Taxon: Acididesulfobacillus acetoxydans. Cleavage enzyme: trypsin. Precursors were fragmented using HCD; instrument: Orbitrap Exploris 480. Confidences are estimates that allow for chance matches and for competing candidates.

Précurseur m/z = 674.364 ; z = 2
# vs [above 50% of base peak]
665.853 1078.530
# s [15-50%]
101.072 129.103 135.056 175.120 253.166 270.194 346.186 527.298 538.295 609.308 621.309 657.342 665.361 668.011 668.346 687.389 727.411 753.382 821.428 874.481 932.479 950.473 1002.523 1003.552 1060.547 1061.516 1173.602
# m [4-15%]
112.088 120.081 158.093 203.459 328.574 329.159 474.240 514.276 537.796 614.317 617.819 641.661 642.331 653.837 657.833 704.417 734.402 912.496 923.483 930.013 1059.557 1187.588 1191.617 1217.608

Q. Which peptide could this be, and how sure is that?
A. IRQESLFQGNR
Match probability: 99%

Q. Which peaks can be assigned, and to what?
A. 101.072 imm. Q, 112.088 imm. R-NH3, 120.081 imm. F, 158.093 y1-NH3, 175.120 y1, 253.166 b2-NH3, 270.194 b2, 329.159 y3-NH3, 346.186 y3, 474.240 y4, 527.298 b4, 609.308 y10-NH3++, 614.317 b5, 617.819 y10++, 621.309 y5, 665.361 prec-H2O++, 665.853 prec-NH3++, 727.411 b6, 734.402 y6, 821.428 y7, 874.481 b7, 950.473 y8, 1002.523 b8, 1059.557 b9, 1061.516 y9-NH3, 1078.530 y9, 1173.602 b10, 1217.608 y10-NH3

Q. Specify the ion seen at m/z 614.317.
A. m/z 614.317: b5, the first 5 residues (IRQES), charge 1+.

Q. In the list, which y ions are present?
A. y1, y3, y4, y5, y6, y7, y8, y9 and y10.

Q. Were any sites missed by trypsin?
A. The enzyme failed to cut after R2, giving a count of 1.

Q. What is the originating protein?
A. CobQ/CobB/MinD/ParA nucleotide binding domain protein (DEACI_1027, A0A8S0WM81), residues 49 to 59.